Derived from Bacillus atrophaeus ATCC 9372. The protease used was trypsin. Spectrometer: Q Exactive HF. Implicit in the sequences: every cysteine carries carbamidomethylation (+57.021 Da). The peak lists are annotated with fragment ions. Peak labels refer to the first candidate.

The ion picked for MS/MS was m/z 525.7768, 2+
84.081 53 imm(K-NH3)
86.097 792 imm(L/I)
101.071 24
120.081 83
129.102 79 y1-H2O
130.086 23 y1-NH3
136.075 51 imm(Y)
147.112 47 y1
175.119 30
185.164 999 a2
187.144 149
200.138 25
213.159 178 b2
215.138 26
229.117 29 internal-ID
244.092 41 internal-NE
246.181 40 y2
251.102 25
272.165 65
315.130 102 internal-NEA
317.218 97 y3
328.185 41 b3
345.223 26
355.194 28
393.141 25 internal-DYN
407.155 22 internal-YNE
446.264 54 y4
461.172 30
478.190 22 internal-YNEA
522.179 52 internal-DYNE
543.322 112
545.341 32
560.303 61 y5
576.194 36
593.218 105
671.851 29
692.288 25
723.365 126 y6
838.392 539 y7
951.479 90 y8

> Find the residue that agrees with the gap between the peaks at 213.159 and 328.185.
It works out to 115.026, which fits aspartate (D) (residue mass 115.027).

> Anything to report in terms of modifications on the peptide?
No modifications to list.

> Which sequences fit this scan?
VIDYNEAVK (firm)

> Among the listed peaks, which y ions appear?
y1, y2, y3, y4, y5, y6, y7 and y8.

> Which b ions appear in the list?
b2 and b3.

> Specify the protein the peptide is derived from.
acetate--CoA ligase (BATR1942_12650, A0ABM5M020), residues 184 to 192.

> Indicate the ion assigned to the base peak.
mz=185.164; ion=a2; description=the first 2 residues (VI), charge 1+, minus CO